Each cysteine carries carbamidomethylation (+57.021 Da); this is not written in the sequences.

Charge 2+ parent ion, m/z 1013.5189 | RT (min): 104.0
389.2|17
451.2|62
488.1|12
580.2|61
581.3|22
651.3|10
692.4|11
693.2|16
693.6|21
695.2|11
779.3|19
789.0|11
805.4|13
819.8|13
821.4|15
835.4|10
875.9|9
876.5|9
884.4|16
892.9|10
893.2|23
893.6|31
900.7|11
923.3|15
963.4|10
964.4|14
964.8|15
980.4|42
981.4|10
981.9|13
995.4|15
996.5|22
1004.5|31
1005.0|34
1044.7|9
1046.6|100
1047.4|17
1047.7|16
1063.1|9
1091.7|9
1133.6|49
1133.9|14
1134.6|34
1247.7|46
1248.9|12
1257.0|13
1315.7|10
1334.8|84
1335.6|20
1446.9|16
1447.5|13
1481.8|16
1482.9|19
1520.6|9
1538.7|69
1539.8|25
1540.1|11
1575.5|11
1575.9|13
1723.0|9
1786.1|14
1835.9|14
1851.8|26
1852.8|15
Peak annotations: 389.2 is b(3), 451.2 is y(3), 488.1 is b(4), 580.2 is y(4), 581.3 is y(4) iso1, 692.4 is b(6), 693.6 is y(5), 779.3 is b(7), 821.4 is y(6), 892.9 is y(15)²⁺, 963.4 is b(9)-NH3, 980.4 is b(9), 981.4 is b(9) iso1, 1004.5 is prec-H2O²⁺, 1046.6 is y(8), 1133.6 is y(9), 1247.7 is y(10), 1315.7 is b(12)-H2O, 1334.8 is y(11), 1335.6 is y(11) iso1, 1446.9 is b(13), 1481.8 is y(12), 1482.9 is y(12) iso1, 1538.7 is y(13), 1539.8 is y(13) iso1, 1575.9 is b(14), 1851.8 is b(16), 1852.8 is b(16) iso1
Candidate: LQFVGFSNSPQQIEYIR
Confidence in the match: high, 99%
Modified residues: none
Precursor error: -4.3 ppm
Bonds covered: 13 of 16
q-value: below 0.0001
Source protein: Cyclopropane-fatty-acyl-phospholipid synthase (AB1Y20_011398, A0AB34ILR9)
Protein positions: 144-160
Measured neutral mass: 2025.023 Da

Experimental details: organism=Prymnesium parvum. Peptides were generated by digestion with trypsin. Tandem mass spectra were obtained on Orbitrap Fusion by means of CID fragmentation. The fragment scans are low resolution (about ±0.5 m/z).